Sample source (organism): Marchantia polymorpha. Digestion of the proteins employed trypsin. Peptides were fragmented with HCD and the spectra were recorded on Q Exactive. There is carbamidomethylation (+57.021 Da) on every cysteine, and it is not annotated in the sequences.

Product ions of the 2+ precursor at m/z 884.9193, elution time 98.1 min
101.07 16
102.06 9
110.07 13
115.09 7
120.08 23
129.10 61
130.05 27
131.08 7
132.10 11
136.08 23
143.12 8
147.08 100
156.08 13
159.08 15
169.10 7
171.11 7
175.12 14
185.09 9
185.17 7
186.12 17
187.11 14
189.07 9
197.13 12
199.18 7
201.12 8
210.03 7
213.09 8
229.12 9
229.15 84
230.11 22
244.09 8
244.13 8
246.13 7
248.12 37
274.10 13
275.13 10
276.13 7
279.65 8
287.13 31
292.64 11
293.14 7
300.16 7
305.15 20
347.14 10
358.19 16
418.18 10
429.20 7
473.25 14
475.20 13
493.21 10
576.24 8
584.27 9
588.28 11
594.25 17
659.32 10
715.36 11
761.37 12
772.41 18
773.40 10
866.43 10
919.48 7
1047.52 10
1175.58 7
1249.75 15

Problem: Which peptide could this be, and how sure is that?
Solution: GKGMVDALFQGATGMGTQ
Probability: 99%

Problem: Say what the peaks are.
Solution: 147.08 -> y1 | 248.12 -> y2 | 305.15 -> y3 | 493.21 -> y5 | 594.25 -> y6 | 186.12 -> b2 | 473.25 -> b5 | 588.28 -> b6 | 659.32 -> b7 | 772.41 -> b8 | 919.48 -> b9 | 1047.52 -> b10 | 1175.58 -> b12 | 761.37 -> b16++ | 130.05 -> y1-NH3 | 230.11 -> y2-H2O | 287.13 -> y3-H2O | 418.18 -> y4-H2O | 475.20 -> y5-H2O | 576.24 -> y6-H2O | 169.10 -> b2-NH3 | 131.08 -> TG-CO internal | 159.08 -> TG internal | 189.07 -> GM internal | 276.13 -> FQ internal | 300.16 -> DAL internal | 347.14 -> TGMG internal | 101.07 -> immonium Q | 120.08 -> immonium F

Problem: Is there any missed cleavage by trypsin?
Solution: 1, C-terminal to K2.

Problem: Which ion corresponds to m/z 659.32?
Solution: The ion b7 accounts for m/z 659.32: the first 7 residues (GKGMVDA), charge 1+.

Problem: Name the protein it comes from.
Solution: Ribulose bisphosphate carboxylase/oxygenase activase, chloroplastic (AXG93_3242s1460, A0A176WIP6), residues 88 to 105; it is shared, with other genes numbering 1.